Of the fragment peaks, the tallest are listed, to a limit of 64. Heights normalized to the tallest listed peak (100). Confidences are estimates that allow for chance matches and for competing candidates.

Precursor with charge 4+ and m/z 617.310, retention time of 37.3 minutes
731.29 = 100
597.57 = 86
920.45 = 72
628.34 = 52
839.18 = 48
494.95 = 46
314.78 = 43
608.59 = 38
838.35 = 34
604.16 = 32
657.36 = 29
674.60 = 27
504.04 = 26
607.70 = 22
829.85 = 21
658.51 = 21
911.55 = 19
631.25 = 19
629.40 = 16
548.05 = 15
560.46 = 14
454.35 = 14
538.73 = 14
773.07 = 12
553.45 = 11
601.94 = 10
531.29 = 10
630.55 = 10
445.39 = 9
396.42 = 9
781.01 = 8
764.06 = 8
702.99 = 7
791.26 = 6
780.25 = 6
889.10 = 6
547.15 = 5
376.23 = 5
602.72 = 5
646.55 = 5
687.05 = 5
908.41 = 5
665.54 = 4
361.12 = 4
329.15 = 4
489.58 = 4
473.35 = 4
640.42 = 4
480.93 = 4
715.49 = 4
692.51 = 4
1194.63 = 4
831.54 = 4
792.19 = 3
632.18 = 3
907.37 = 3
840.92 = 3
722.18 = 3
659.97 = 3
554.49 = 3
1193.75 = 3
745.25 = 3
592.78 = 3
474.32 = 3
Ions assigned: -
Sequence: unassigned
Observed mass: 2465.211 Da

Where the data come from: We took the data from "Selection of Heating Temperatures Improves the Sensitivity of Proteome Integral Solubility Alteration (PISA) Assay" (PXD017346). The origin of the sample is Homo sapiens. Sample conditions: material: cell line lysate. Peptides were produced with trypsin as the protease. The instrument was Orbitrap Fusion, and the fragmentation method was CID. Fragment tolerance: 0.5 m/z.